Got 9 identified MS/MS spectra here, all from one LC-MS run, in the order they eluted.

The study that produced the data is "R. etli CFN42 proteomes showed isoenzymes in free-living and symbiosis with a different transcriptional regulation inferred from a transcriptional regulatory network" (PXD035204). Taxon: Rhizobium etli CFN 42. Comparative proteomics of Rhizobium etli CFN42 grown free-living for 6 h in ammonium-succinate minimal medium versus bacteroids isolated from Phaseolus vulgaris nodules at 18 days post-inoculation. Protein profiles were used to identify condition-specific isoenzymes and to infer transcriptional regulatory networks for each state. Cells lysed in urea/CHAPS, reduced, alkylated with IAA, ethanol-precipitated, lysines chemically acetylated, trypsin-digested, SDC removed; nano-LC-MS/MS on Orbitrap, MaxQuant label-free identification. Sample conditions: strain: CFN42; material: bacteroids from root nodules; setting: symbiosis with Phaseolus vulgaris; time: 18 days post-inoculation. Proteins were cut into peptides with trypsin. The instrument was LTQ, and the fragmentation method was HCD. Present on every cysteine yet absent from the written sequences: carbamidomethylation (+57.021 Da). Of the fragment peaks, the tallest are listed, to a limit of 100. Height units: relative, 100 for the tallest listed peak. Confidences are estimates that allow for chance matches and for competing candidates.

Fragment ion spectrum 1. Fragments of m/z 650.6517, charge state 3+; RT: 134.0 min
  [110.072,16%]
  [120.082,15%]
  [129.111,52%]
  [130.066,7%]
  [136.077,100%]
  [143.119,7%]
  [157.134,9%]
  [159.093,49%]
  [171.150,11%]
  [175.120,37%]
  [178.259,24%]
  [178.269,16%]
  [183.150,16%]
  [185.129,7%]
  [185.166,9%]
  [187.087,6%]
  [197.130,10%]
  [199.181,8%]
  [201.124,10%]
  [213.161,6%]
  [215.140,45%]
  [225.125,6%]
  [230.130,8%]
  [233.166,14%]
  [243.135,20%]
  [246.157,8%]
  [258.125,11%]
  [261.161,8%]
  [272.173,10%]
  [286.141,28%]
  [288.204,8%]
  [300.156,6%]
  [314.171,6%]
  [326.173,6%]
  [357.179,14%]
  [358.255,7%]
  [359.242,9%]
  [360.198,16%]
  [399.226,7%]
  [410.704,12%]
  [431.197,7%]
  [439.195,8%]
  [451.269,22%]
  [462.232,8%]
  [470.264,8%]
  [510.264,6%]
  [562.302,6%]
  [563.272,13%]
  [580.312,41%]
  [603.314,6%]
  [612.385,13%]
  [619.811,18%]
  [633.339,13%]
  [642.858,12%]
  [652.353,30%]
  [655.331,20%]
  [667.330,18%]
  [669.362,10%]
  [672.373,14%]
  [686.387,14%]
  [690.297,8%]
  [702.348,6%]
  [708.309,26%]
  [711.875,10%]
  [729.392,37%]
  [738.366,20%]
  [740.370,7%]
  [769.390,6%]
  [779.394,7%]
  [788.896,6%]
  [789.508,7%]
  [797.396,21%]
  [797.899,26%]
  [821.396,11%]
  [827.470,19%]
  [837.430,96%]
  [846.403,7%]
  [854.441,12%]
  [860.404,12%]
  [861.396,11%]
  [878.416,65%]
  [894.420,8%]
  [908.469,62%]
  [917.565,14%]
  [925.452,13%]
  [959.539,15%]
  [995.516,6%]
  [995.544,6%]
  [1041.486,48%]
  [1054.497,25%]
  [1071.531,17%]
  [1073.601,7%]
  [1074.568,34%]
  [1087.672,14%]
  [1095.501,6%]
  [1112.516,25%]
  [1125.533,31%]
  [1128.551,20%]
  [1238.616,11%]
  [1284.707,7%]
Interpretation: EVHGNGNLGYAWAEYLR via the M+1 peak 0.99
Molecular formula: C88H125N25O26
Peak assignments: y1 175.120; y2 288.204; y3 451.269; y4 580.312; y6 837.430; y7 908.469; y8 1071.531; y9 1128.551; b7 708.309; b8 821.396; b9 878.416; b10 1041.486; b11 1112.516; y4-H2O 562.302; y5-H2O 633.339; y6-NH3++ 410.704; y8-NH3 1054.497; b7-H2O 690.297; b9-H2O 860.404; b9-NH3 861.396; b9-NH3++ 431.197; b11-NH3 1095.501; a2 201.124; internal-AW-CO 230.130; internal-AW 258.125; H immonium 110.072; Y immonium 136.077; W immonium 159.093

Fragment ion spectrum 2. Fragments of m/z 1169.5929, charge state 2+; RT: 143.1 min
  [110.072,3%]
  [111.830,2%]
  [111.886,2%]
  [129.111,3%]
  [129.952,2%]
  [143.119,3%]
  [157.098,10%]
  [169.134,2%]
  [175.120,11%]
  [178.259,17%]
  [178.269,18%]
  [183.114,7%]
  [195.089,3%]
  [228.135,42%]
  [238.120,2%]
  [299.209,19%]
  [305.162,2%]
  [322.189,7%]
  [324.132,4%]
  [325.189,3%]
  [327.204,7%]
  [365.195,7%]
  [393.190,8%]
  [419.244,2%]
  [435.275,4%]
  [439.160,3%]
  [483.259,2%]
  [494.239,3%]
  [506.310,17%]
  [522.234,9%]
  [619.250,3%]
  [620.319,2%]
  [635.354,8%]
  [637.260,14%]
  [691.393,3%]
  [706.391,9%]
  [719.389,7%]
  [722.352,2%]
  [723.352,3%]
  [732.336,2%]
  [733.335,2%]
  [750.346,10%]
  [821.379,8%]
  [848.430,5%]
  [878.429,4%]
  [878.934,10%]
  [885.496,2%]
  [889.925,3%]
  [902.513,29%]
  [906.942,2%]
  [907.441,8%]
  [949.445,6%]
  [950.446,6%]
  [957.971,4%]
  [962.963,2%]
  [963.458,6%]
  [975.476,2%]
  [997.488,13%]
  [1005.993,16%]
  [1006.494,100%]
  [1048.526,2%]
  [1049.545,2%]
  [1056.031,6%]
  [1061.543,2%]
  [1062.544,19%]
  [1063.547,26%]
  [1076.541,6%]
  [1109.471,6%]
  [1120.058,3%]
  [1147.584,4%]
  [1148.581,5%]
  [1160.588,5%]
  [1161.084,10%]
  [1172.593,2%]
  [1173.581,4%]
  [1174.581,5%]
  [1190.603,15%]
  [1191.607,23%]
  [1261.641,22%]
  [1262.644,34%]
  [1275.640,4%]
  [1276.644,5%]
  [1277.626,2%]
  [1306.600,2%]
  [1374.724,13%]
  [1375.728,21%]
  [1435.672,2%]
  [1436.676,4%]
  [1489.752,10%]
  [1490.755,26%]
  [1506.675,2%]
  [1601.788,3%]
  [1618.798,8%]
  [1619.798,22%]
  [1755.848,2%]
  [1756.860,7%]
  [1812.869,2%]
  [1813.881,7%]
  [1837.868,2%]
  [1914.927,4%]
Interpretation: VGAVPTGHEDLAQCPVAEALFR via the M+1 peak 0.99
Molecular formula: C102H161N29O32S
Peak assignments: y1 175.120; y2 322.189; y3 435.275; y4 506.310; y5 635.354; y6 706.391; y8 902.513; y9 1062.544; y10 1190.603; y11 1261.641; y12 1374.724; y13 1489.752; y14 1618.798; y15 1755.848; y15++ 878.429; y16 1812.869; y16++ 906.942; y18++ 1005.993; b2 157.098; b3 228.135; b4 327.204; b8 719.389; b9 848.430; b10 963.458; b11 1076.541; b12 1147.584; b13 1275.640; b14 1435.672; y2-NH3 305.162; y10-H2O 1172.593; y10-NH3 1173.581; y18-NH3++ 997.488; b18-H2O++ 907.441; a4 299.209; a8 691.393; parent-NH3++ 1160.588; internal-GHE 324.132; internal-GAVP 325.189; internal-PTGH 393.190; internal-GHED 439.160; internal-PTGHE 522.234; internal-PTGHED 637.260; H immonium 110.072; y15++ iso1 878.934; y18++ iso1 1006.494; y9 iso1 1063.547; b12 iso1 1148.581; parent-NH3++ iso1 1161.084; y10-NH3 iso1 1174.581; y10 iso1 1191.607; y11 iso1 1262.644; b13 iso1 1276.644; y12 iso1 1375.728; b14 iso1 1436.676; y13 iso1 1490.755; y14 iso1 1619.798; y15 iso1 1756.860; y16 iso1 1813.881

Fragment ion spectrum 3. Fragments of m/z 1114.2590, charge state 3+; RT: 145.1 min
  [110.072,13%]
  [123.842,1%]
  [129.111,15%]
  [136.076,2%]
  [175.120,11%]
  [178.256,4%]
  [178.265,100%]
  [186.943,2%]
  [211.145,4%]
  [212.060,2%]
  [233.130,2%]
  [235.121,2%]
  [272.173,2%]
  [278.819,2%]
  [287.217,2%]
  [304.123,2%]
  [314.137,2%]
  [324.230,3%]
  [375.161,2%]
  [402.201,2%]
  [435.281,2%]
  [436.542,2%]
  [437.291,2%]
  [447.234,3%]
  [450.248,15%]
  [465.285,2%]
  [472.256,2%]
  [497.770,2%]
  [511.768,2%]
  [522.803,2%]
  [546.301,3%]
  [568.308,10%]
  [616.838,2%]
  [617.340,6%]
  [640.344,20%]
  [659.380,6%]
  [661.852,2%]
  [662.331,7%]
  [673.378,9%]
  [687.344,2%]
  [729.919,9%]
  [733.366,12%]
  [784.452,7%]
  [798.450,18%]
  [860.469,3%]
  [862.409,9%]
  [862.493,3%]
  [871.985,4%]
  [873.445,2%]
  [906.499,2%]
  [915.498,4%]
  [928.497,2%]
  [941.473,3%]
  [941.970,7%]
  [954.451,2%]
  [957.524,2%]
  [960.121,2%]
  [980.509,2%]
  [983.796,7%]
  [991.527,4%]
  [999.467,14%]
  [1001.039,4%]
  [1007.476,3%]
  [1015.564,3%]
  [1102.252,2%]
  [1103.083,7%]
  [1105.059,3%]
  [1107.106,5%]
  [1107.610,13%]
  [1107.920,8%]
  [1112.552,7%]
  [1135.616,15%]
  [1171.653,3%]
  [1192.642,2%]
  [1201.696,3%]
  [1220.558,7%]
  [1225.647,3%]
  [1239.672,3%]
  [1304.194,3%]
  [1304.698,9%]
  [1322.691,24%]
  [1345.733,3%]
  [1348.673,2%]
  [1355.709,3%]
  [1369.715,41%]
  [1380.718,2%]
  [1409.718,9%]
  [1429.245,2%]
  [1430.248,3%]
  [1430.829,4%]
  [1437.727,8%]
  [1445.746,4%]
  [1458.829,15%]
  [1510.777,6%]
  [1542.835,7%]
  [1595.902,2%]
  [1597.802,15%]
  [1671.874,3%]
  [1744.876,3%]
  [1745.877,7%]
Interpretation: RIPSGTHLCIPLLHFSTSPLLHEAPDQFR via the M+1 peak 0.99
Molecular formula: C151H235N43O41S
Peak assignments: y1 175.120; y3 450.248; y5 662.331; y6 733.366; y7 862.409; y8 999.467; y9 1112.552; y10 1225.647; y11 1322.691; y11++ 661.852; y12 1409.718; y13 1510.777; y14 1597.802; y15 1744.876; y16++ 941.473; y19++ 1103.083; b8 862.493; b9++ 511.768; b10 1135.616; b10++ 568.308; b11++ 616.838; b12 1345.733; b12++ 673.378; b13 1458.829; b13++ 729.919; b14 1595.902; b14++ 798.450; b15++ 871.985; b16++ 915.498; b22++ 1239.672; b23++ 1304.194; b26++ 1445.746; y11-H2O 1304.698; y23-H2O++ 1355.709; b16-H2O++ 906.499; b17-NH3++ 957.524; b18-NH3++ 1001.039; a10 1107.610; a13 1430.829; parent-H2O+++ 1107.920; internal-IP 211.145; internal-IPL 324.230; H immonium 110.072; b11++ iso1 617.340; y16++ iso1 941.970; y15 iso1 1745.877

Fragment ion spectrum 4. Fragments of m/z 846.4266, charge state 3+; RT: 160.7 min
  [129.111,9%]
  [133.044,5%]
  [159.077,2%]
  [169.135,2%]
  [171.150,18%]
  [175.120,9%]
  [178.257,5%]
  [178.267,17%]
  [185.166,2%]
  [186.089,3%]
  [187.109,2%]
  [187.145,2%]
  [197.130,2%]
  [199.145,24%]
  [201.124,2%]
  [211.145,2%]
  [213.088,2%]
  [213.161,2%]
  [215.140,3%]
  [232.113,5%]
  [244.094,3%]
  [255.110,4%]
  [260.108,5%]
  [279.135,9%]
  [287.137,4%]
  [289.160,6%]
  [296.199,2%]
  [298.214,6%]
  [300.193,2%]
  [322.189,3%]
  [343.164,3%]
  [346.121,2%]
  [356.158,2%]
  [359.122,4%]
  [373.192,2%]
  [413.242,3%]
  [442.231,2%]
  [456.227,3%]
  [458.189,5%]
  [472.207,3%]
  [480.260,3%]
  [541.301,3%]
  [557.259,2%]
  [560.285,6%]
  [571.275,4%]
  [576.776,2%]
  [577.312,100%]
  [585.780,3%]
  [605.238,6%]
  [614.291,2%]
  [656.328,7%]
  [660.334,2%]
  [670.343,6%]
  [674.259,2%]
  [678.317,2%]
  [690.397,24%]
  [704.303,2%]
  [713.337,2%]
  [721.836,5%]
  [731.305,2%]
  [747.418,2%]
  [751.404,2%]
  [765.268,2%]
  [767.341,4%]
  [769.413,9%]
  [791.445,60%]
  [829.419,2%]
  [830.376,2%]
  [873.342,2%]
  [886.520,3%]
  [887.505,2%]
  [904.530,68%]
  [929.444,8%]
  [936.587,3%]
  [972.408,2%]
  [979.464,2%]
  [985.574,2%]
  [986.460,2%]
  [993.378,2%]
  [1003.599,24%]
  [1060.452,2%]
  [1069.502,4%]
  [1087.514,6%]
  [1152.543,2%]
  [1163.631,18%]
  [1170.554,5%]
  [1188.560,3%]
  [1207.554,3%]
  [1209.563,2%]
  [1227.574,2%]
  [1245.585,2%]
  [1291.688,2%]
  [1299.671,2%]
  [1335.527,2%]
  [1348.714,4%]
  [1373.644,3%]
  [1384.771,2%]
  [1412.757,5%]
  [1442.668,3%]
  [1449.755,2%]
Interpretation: VVVDQDLCGTTGQCVLTLPGTFR via the M+1 peak 0.99
Molecular formula: C108H178N30O36S2
Peak assignments: y1 175.120; y2 322.189; y4 480.260; y5 577.312; y5++ 289.160; y6 690.397; y7 791.445; y8 904.530; y9 1003.599; y10 1163.631; y11 1291.688; y12 1348.714; y13 1449.755; b2 199.145; b3 298.214; b4 413.242; b5 541.301; b6 656.328; b7 769.413; b8 929.444; b9 986.460; b10 1087.514; b11 1188.560; b12 1245.585; b13 1373.644; y5-NH3 560.285; y8-H2O 886.520; y8-NH3 887.505; b7-H2O 751.404; b10-H2O 1069.502; b11-H2O 1170.554; b12-H2O 1227.574; a2 171.150; internal-GT 159.077; internal-VL-CO 185.166; internal-GQ 186.089; internal-LT-CO 187.145; internal-LT-H2O 197.130; internal-LP 211.145; internal-VL 213.161; internal-LT 215.140; internal-CV-CO 232.113; internal-DQ 244.094; internal-CV 260.108; internal-TGQ 287.137; internal-VDQ 343.164; internal-GQC 346.121; internal-DQD 359.122; internal-CVL 373.192; internal-VVDQ 442.231; internal-VDQD 458.189; internal-DQDL 472.207; C(cam) immonium 133.044

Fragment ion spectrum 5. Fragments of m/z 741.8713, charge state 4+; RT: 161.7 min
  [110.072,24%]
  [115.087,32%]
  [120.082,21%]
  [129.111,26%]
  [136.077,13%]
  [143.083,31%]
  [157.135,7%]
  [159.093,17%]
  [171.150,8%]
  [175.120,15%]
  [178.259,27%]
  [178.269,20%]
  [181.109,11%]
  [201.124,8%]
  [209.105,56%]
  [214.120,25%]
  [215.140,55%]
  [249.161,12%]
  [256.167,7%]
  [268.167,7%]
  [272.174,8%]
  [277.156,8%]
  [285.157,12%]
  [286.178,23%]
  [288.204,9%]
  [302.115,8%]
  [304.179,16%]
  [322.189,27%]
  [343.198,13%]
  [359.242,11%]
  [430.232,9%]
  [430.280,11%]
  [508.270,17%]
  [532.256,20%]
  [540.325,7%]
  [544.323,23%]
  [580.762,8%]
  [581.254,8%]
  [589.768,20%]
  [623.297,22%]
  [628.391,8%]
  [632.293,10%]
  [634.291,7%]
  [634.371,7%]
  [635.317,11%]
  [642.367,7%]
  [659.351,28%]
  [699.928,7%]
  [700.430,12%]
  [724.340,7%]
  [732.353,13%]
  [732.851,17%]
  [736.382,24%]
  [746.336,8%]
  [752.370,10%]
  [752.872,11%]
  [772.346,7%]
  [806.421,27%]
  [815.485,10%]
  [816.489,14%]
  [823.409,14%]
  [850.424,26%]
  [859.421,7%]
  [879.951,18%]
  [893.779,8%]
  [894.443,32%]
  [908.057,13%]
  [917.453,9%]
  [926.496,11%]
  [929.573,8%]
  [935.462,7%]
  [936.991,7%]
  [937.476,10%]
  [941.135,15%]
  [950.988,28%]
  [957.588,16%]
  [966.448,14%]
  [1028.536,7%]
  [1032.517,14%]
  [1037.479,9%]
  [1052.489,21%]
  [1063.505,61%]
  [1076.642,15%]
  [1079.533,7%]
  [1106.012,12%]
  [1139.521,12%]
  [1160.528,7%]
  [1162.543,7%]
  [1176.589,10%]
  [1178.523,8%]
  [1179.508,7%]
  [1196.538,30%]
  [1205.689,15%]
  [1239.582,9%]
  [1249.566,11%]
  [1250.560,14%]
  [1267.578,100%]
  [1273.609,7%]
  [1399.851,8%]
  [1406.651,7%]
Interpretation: AAAAIELLHCASLVHDDLPCFDNAALR via the M+1 peak 0.99
Molecular formula: C128H203N37O40S2
Peak assignments: y1 175.120; y2 288.204; y3 359.242; y4 430.280; y5 544.323; y6 659.351; y7 806.421; y8 966.448; y9 1063.505; y9++ 532.256; y10 1176.589; y12 1406.651; y18++ 1037.479; y19++ 1106.012; y23+++ 893.779; y24+++ 917.453; y25+++ 941.135; b2 143.083; b3 214.120; b4 285.157; b17++ 894.443; b18++ 950.988; b20++ 1079.533; y11-H2O 1273.609; a2 115.087; internal-SL 201.124; internal-AAI 256.167; H immonium 110.072; F immonium 120.082

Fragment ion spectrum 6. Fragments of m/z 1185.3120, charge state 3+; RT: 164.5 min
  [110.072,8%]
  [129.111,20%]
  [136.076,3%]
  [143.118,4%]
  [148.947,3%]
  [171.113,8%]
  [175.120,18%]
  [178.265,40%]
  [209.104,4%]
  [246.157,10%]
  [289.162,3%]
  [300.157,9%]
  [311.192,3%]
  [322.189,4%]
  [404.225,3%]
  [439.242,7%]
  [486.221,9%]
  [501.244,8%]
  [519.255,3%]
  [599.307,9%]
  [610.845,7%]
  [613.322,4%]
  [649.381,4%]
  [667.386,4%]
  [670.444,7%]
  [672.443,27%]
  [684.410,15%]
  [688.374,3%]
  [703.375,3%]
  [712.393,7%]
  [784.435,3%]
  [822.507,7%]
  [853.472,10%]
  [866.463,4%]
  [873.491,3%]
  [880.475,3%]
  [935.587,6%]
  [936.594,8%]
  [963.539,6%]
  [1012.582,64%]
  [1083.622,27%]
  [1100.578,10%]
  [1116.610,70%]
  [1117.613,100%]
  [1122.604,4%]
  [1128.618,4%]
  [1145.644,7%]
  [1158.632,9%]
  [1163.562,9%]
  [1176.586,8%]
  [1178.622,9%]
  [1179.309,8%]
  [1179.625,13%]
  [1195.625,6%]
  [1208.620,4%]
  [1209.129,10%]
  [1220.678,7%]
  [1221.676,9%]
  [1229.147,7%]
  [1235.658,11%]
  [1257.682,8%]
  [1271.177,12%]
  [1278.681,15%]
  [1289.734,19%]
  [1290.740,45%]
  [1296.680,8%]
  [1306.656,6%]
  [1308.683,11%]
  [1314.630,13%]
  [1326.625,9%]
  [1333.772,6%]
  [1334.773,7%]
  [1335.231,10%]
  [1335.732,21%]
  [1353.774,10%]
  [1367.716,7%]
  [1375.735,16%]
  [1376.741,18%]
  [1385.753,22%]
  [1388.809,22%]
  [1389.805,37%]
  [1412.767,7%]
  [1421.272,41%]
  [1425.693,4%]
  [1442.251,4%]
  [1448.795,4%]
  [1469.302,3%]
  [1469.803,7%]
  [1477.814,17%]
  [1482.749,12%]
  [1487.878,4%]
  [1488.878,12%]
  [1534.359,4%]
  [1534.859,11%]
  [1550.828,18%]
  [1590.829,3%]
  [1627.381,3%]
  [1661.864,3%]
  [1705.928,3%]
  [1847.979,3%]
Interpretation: VAEGELLATIVTRPGQPDGSIDLHAPQDGLILTR via the M+1 peak 0.99
Molecular formula: C155H258N44O51
Peak assignments: y1 175.120; y6 672.443; y9 1012.582; y10 1083.622; y11 1220.678; y11++ 610.845; y12 1333.772; y12++ 667.386; y13 1448.795; y16 1705.928; y16++ 853.472; y21++ 1100.578; y22++ 1178.622; y23++ 1229.147; y24++ 1278.681; y25++ 1335.231; y26++ 1385.753; y27++ 1421.272; y28++ 1477.814; y29++ 1534.359; y31++ 1627.381; b2 171.113; b3 300.157; b5 486.221; b6 599.307; b7 712.393; b13 1353.774; b24++ 1235.658; b25++ 1271.177; y26-H2O++ 1376.741; y27-NH3++ 1412.767; y28-NH3++ 1469.302; b9-H2O 866.463; a2 143.118; parent-NH3+++ 1179.309; internal-LHA 322.189; internal-RPGQ 439.242; H immonium 110.072; y11 iso1 1221.676; y12 iso1 1334.773; y25++ iso1 1335.732; y28-NH3++ iso1 1469.803; y29++ iso1 1534.859

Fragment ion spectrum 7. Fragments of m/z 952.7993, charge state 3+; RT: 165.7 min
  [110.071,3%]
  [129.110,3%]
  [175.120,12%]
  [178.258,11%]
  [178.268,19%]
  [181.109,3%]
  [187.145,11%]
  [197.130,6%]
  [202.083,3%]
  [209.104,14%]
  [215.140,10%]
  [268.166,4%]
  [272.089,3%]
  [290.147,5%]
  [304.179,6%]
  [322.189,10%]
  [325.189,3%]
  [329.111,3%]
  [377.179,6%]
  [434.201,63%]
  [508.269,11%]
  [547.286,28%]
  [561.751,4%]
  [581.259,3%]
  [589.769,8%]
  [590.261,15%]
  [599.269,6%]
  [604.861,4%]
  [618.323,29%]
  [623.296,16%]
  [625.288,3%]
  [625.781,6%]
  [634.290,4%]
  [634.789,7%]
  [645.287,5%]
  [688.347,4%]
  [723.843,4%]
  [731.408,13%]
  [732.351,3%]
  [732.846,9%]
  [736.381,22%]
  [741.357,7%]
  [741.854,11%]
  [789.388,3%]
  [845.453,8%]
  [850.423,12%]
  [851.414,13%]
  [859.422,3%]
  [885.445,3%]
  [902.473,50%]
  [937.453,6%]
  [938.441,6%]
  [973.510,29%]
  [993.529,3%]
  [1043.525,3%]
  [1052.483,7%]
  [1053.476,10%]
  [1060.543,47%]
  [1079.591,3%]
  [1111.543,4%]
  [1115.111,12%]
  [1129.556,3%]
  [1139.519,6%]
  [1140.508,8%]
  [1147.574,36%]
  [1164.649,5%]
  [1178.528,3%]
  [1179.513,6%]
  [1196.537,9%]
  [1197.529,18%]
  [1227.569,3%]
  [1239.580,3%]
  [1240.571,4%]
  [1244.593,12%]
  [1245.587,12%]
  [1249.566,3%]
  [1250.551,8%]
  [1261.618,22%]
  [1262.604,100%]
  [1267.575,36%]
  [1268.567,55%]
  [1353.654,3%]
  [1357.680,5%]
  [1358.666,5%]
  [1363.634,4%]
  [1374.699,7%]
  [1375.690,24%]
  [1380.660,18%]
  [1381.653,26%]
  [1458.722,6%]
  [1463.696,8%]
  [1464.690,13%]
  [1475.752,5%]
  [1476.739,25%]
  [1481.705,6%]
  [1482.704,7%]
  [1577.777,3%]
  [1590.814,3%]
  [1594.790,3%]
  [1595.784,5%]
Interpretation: HALWDLNSDSGAITLN(+0.98)SSAGNLAIGSDR 0.98
Molecular formula: C120H190N36O45; Mass error: +2.6 ppm
Peak assignments: y1 175.120; y2 290.147; y3 377.179; y4 434.201; y5 547.286; y6 618.323; y7 731.408; y8 845.453; y9 902.473; y10 973.510; y11 1060.543; y12 1147.574; y13 1262.604; y14 1375.690; y14++ 688.347; y15 1476.739; b2 209.104; b3 322.189; b4 508.269; b5 623.296; b6 736.381; b7 850.423; b8 937.453; b9 1052.483; b10 1139.519; b11 1196.537; b12 1267.575; b12++ 634.290; b13 1380.660; b14 1481.705; b14++ 741.357; b15 1594.790; y9-NH3 885.445; y11-NH3 1043.525; y12-H2O 1129.556; y13-H2O 1244.593; y14-H2O 1357.680; y14-NH3 1358.666; y15-H2O 1458.722; b3-H2O 304.179; b10-NH3++ 561.751; b11-H2O 1178.528; b11-NH3 1179.513; b11-H2O++ 589.769; b11-NH3++ 590.261; b12-H2O 1249.566; b12-NH3 1250.551; b12-H2O++ 625.288; b12-NH3++ 625.781; b13-NH3 1363.634; b14-H2O 1463.696; b14-NH3 1464.690; b14-H2O++ 732.351; b14-NH3++ 732.846; b15-NH3 1577.777; b15-NH3++ 789.388; a2 181.109; a12 1239.580; internal-IT-CO 187.145; internal-IT-H2O 197.130; internal-NS 202.083; internal-IT 215.140; H immonium 110.071; b14++ iso1 741.854; y13-H2O iso1 1245.587; b13 iso1 1381.653; b14 iso1 1482.704; b15 iso1 1595.784

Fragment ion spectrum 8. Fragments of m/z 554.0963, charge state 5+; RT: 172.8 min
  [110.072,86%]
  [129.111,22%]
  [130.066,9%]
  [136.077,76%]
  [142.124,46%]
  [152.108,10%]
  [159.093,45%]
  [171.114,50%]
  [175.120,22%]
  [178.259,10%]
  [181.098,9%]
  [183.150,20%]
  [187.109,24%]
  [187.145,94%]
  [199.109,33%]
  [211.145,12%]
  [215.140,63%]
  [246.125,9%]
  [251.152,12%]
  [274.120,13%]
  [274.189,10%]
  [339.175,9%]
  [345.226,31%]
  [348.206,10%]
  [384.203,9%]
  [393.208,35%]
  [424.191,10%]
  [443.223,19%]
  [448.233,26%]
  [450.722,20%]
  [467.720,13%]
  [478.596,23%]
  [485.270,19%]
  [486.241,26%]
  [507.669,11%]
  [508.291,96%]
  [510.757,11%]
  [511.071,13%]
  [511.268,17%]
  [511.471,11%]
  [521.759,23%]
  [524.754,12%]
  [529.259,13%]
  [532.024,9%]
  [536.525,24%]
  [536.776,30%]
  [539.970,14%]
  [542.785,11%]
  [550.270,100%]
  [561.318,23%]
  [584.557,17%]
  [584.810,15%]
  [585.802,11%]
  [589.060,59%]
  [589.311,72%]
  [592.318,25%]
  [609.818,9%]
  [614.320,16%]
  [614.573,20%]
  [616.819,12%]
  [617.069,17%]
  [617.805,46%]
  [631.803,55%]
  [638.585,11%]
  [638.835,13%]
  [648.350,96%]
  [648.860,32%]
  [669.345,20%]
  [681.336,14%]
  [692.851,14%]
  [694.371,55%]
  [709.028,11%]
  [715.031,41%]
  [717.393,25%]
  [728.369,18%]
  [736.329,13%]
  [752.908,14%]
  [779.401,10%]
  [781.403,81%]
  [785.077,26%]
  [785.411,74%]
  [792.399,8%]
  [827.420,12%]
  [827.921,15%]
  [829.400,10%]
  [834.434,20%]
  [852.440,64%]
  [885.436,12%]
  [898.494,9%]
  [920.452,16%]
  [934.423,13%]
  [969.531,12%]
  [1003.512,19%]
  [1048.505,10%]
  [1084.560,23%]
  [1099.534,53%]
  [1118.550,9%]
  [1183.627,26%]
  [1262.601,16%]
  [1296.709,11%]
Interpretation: ITPTPLHSDADIAHLVDALHSLWSR via the M+1 peak 0.99
Molecular formula: C124H193N35O37
Peak assignments: y1 175.120; y3 448.233; y4 561.318; y5 648.350; y6 785.411; y6++ 393.208; y7 898.494; y8 969.531; y8++ 485.270; y9 1084.560; y9++ 542.785; y10 1183.627; y10++ 592.318; y11 1296.709; y11++ 648.860; y12++ 717.393; y12+++ 478.596; y13++ 752.908; y14+++ 539.970; y18++ 1003.512; y18+++ 669.345; y19+++ 715.031; y21+++ 785.077; y23^5 511.071; b2 215.140; y6-H2O++ 384.203; a2 187.145; internal-PLH 348.206; H immonium 110.072; W immonium 159.093; y23^5 iso1 511.268; y23^5 iso2 511.471

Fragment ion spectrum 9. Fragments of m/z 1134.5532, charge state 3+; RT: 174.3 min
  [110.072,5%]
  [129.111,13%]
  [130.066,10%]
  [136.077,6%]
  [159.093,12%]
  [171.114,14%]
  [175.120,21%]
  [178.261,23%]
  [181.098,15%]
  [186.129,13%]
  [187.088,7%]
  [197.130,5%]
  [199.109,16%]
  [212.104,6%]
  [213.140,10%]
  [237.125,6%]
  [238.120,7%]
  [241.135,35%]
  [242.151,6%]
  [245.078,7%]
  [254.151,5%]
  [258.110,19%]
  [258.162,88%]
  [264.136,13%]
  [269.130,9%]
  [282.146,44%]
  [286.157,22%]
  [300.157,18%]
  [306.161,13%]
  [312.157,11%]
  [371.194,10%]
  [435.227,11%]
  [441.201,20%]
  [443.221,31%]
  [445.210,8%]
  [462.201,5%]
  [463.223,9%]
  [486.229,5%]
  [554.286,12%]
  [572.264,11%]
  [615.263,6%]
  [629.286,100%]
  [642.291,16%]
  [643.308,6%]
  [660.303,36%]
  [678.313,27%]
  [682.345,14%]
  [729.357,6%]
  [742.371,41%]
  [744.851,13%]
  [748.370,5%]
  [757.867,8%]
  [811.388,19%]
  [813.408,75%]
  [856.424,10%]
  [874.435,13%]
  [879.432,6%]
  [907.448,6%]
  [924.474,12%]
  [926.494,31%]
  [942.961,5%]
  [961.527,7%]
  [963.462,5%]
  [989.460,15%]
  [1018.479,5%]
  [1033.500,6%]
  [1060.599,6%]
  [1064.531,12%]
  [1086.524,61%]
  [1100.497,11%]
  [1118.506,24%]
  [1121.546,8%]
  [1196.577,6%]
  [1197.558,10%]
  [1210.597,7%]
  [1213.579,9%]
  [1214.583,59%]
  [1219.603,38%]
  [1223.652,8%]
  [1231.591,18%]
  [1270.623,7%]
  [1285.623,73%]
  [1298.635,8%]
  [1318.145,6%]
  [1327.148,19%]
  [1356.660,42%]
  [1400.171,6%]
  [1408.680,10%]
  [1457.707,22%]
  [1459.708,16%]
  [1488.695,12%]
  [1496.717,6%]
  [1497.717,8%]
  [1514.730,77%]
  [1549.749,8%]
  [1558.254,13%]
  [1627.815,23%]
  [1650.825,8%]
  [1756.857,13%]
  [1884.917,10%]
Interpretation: WVPTTYGGTPVDEIQELGTAAQCIAIGEHMR via the M+1 peak 0.99
Molecular formula: C148H230N40O48S2
Peak assignments: y1 175.120; y2 306.161; y3 443.221; y4 572.264; y5 629.286; y6 742.371; y7 813.408; y8 926.494; y9 1086.524; y10 1214.583; y11 1285.623; y11++ 643.308; y12 1356.660; y13 1457.707; y13++ 729.357; y14 1514.730; y14++ 757.867; y15 1627.815; y16 1756.857; y17 1884.917; y17++ 942.961; y20++ 1121.546; y22++ 1219.603; y24++ 1298.635; y25++ 1327.148; y26++ 1408.680; y29++ 1558.254; b2 286.157; b6 748.370; b9 963.462; y10-H2O 1196.577; y10-NH3 1197.558; y14-H2O 1496.717; y22-H2O++ 1210.597; y25-H2O++ 1318.145; y26-NH3++ 1400.171; y29-NH3++ 1549.749; a2 258.162; internal-LG 171.114; internal-PT-H2O 181.098; internal-VP 197.130; internal-PT 199.109; internal-IQ 242.151; internal-DE 245.078; internal-QE 258.110; internal-PTT-H2O 282.146; internal-PTT 300.157; internal-PVD 312.157; internal-EIQ 371.194; internal-PVDE 441.201; internal-PTTY 463.223; internal-PVDEI 554.286; internal-PVDEIQ 682.345; H immonium 110.072; Y immonium 136.077; W immonium 159.093; y14-H2O iso1 1497.717